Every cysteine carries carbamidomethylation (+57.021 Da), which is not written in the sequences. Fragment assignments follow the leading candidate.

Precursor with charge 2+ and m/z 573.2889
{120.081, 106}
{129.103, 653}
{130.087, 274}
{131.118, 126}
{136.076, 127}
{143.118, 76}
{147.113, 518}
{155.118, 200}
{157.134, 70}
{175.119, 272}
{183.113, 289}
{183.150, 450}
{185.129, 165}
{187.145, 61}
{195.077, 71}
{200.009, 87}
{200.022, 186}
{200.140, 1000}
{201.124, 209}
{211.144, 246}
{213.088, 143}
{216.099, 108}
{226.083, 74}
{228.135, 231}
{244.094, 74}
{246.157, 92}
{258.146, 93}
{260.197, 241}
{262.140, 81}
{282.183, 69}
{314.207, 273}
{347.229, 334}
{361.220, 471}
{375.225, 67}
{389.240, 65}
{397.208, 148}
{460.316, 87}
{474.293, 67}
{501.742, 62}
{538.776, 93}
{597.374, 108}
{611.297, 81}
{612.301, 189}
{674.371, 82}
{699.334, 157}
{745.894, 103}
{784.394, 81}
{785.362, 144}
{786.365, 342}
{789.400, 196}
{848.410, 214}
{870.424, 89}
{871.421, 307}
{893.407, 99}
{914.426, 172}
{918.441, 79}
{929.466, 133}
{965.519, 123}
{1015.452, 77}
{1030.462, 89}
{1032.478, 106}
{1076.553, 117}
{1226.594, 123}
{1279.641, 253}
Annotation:
mz,ion
129.103,y1-18
130.087,y1-17
147.113,y1
200.140,a2
228.135,b2
262.140,y2
375.225,y3
474.293,y4
674.371,y6
789.400,y7
918.441,y8
1015.452,y9-17
1032.478,y9
Top hit: INEN[+0.9840]AEVIDK
Confidence: very strong
Competing matches: none close
PTMs: deamidation on N4 | Formula: C48H80N12O20 | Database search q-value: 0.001 | Protein match: Urocanate reductase (FUT82_04145, A0A0B7GRK1) | Residues whose order the peaks leave open: A5-E6

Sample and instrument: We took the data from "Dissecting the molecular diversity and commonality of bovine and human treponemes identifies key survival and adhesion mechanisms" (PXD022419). The sample: organism: Treponema phagedenis; material: cell pellet. Enzymatic digestion was performed using trypsin. The mass spectrometer used for acquisition was Q Exactive.